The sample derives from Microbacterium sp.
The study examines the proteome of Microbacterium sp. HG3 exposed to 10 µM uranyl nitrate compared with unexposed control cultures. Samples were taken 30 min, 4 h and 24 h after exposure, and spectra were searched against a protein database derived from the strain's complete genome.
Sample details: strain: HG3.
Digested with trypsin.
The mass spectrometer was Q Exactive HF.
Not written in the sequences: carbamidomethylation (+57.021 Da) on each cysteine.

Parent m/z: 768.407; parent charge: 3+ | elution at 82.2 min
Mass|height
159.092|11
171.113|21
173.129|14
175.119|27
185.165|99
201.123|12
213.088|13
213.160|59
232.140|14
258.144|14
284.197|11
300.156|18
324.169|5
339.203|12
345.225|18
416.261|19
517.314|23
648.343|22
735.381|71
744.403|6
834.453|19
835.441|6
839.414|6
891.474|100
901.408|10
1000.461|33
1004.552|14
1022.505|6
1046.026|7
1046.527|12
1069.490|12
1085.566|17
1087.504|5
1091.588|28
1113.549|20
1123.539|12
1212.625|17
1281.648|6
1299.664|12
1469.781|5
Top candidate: LVASDNDREIVSLGVSMTALGR
Certainty: 0.99
Modified residues: none | Chemical formula: C96H167N29O34S | Matched intensity: 85% | Bonds covered: 15 of 21 | Order not shown by the fragments: L1-V2, S4-E9
Ions assigned: 891.474 [y9], 185.165 [a2], 735.381 [y7], 213.160 [b2], 1000.461 [b9], 1091.588 [y11], 175.119 [y1], 517.314 [y5], 648.343 [y6], 171.113 [internal VA], 1113.549 [b10], 834.453 [y8], 416.261 [y4], 345.225 [y3], 1085.566 [a10], 1212.625 [b11], 258.144 [internal VAS], 1004.552 [y10], 232.140 [y2], 173.129 [internal SL-CO], 1299.664 [b12], 201.123 [internal SL], 1046.527 [y20++ isotope], 284.197 [b3], 1046.026 [y20++], 1281.648 [b12-H2O], 1469.781 [b14]